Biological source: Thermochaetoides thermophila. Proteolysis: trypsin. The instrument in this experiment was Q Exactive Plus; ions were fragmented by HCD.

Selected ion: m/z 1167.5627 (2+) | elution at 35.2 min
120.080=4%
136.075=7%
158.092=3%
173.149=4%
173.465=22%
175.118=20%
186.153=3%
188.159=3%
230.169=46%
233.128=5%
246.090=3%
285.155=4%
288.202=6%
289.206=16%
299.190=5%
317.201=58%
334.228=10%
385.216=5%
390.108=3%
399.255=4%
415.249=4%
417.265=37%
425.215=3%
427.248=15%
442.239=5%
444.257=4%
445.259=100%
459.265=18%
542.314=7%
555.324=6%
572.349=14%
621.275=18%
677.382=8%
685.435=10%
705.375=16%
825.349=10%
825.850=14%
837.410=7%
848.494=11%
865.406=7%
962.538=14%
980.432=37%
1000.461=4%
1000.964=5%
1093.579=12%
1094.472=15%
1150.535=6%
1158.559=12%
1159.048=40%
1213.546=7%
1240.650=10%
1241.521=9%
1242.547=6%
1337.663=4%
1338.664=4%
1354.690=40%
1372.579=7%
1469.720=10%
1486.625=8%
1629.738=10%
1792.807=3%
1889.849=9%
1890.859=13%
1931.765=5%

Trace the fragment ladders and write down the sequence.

The neutral mass calculated from the precursor m/z 1167.5627 and charge 2+ is 2333.111 Da.

y ions, from the C-terminus, starting at water plus a proton (19.018):
y1 175.118: +156.100 = R
y2 288.202: +113.084 = L/I
y4 459.265: +171.063 = a gap that fits G + N (order open)
y5 572.349: +113.084 = L/I
y6 685.435: +113.086 = L/I
y7 848.494: +163.059 = Y
y8 962.538: +114.044 = N
y9 1093.579: +131.041 = M
y10 1240.650: +147.071 = F
y11 1354.690: +114.040 = N
y12 1469.720: +115.030 = D
y13 1629.738: +160.018 = C(+57.02)
y14 1792.807: +163.069 = Y
y15 1889.849: +97.042 = P
Gap from the last y ion to MH+: 444.27 = a gap that fits N + T, or Q + S, after taking off the terminal +229.16 (order open)

From the N-terminus, the b series, with one proton (1.007) as its origin:
b1 317.201: +316.194 = S with the terminal +229.16
b2 445.259: +128.058 = Q
b3 542.314: +97.055 = P
b4 705.375: +163.061 = Y
b5 865.406: +160.031 = C(+57.02)
b6 980.432: +115.026 = D
b7 1094.472: +114.040 = N
b9 1372.579: +278.107 = a gap that fits D + Y, or F + M (order open)
b10 1486.625: +114.046 = N

That gives (+229.16)-SQPYC(+57.02)DNFMNYLL[171.063]LR; these steps do not settle the rest. L is written for L/I.

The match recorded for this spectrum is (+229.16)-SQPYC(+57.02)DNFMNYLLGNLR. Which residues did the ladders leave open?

171.063: GN, 171.064 by calculation
Its calculated mass is 2333.114 Da, and the precursor gives 2333.111.

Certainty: secure
Identified fragments: y1 +R 175.12; y2 +L 288.20; y4 +GN 459.27; y5 +L 572.35; y6 +L 685.44; y7 +Y 848.49; y8 +N 962.54; y9 +M 1093.58; y10 +F 1240.65; y11 +N 1354.69; y12 +D 1469.72; y13 +C(+57.02) 1629.74; y14 +Y 1792.81; y15 +P 1889.85; b1 +(+229.16)-S 317.20; b2 +Q 445.26; b3 +P 542.31; b4 +Y 705.38; b5 +C(+57.02) 865.41; b6 +D 980.43; b7 +N 1094.47; b9 +FM 1372.58; b10 +N 1486.63; y1-NH3 158.09; y3-NH3 385.22; y4-NH3 442.24; y5-NH3 555.32; y11-NH3 1337.66; y16-H2O²⁺ 1000.46; b2-H2O 427.25; a1 289.21; a2 417.27; a4 677.38; a5 837.41; parent-H2O²⁺ 1158.56; parent-NH3²⁺ 1159.05; int MN 246.09; int LGN 285.16; int C(+57.02)DN 390.11; immonium F 120.08; immonium Y 136.08; tag ion 230.17; y16-H2O²⁺ isotope 1000.96; y11-NH3 isotope 1338.66; y15 isotope 1890.86